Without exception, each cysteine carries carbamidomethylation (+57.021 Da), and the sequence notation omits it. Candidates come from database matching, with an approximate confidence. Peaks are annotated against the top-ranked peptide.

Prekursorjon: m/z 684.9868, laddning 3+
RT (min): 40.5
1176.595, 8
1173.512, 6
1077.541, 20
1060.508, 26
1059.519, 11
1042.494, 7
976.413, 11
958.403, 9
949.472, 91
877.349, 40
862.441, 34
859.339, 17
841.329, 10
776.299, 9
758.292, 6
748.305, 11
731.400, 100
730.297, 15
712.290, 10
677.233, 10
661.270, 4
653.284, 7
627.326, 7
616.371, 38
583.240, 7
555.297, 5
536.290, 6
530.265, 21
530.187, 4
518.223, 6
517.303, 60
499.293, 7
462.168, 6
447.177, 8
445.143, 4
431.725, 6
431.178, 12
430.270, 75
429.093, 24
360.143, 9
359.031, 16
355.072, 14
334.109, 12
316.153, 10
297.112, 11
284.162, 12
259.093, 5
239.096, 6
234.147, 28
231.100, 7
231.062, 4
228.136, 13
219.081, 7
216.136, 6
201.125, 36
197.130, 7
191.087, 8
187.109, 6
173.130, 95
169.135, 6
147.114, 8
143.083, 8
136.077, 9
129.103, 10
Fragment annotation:
* 129.103 = y1-H2O
* 147.114 = y1
* 169.135 = internal-PV-CO
* 173.130 = a2
* 187.109 = internal-VS
* 191.087 = internal-SM-CO
* 197.130 = internal-PV
* 201.125 = b2
* 216.136 = y2-H2O
* 219.081 = internal-SM
* 228.136 = internal-VQ
* 231.062 = internal-DD
* 231.100 = internal-TE
* 234.147 = y2
* 259.093 = internal-EE
* 284.162 = internal-VSP
* 316.153 = b3
* 334.109 = internal-SMD
* 360.143 = internal-TEE
* 430.270 = y4
* 431.178 = b4
* 431.725 = y8²⁺
* 447.177 = internal-STEE
* 462.168 = internal-QSMD
* 499.293 = y5-H2O
* 517.303 = y5
* 530.265 = y10-H2O²⁺
* 616.371 = y6
* 730.297 = b7-H2O
* 731.400 = y7
* 748.305 = b7
* 859.339 = b8-H2O
* 862.441 = y8
* 877.349 = b8
* 949.472 = y9
* 958.403 = b9-H2O
* 976.413 = b9
* 1059.519 = y10-H2O
* 1060.508 = y10-NH3
* 1077.541 = y10
* 1176.595 = y11
Suggested sequence: SLDDSTEEVQSMDVSPVSK
Probability: 99%
Runners-up: none found
PTMs: none; Molecular formula: C83H137N21O37S; Theoretical neutral mass: 2051.9205 Da; Error: +8.8 ppm; Protein: MAP7 domain-containing protein 2 (MAP7D2, Q96T17); Position in protein: 636-654; Taxon: Homo sapiens; Neutral mass: 2051.939 Da; Order not shown by the fragments: S1-L2, S5-E7, P16-V17

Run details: This one is from Homo sapiens. The technique used to fragment the peptides was HCD.